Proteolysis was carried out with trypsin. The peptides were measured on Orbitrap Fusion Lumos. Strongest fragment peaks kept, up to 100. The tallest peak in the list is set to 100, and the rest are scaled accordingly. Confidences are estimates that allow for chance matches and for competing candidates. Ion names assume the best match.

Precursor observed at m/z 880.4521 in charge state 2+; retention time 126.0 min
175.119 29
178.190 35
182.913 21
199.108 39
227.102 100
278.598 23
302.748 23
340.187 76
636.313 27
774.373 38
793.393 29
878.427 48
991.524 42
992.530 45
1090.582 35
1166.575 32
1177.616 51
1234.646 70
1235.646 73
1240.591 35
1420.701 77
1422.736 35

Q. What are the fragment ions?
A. 227.102 [b2] | 1420.701 [y12] | 340.187 [b3] | 1235.646 [y11+i] | 1234.646 [y11] | 1177.616 [y10] | 878.427 [y7] | 992.530 [y8+i] | 991.524 [y8] | 199.108 [a2] | 1090.582 [y9] | 1422.736 [b13] | 175.119 [y1] | 636.313 [y5]

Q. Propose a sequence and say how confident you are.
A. PELWGSVLLESNPYR (prob. 99%)